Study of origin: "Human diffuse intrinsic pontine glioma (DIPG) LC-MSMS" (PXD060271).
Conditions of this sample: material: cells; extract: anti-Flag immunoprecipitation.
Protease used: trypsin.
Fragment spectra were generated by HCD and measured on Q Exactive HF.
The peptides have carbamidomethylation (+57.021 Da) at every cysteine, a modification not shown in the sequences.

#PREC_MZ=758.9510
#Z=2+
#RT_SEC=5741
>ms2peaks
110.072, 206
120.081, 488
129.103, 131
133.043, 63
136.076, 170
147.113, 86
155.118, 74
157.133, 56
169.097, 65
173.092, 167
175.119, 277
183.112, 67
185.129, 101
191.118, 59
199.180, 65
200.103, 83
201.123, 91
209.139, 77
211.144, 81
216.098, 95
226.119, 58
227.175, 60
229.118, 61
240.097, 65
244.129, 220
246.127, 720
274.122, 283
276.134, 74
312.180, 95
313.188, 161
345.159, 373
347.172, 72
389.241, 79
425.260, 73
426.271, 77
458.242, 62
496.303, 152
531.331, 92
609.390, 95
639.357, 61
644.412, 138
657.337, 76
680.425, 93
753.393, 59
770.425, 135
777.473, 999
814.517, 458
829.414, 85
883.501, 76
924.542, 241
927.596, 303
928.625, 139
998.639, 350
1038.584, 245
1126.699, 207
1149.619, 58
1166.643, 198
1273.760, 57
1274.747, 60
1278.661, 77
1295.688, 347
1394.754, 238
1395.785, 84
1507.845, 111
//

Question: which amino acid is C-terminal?
R, arginine.

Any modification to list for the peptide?
None.

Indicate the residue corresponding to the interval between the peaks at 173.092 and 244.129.
The gap comes to 71.037. The residue that fits is alanine (A), residue mass 71.037.

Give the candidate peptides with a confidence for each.
TAAFQALGLLSVAVR 99%

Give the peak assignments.
120.08 imm F; 173.09 b2; 175.12 y1; 226.12 b3-H2O; 244.13 b3; 313.19 int. QAL; 347.17 int. AFQ; 531.33 y5; 644.41 y6; 814.52 y8; 927.60 y9; 998.64 y10; 1126.70 y11; 1273.76 y12

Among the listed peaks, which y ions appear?
y1, y5, y6, y8, y9, y10, y11 and y12.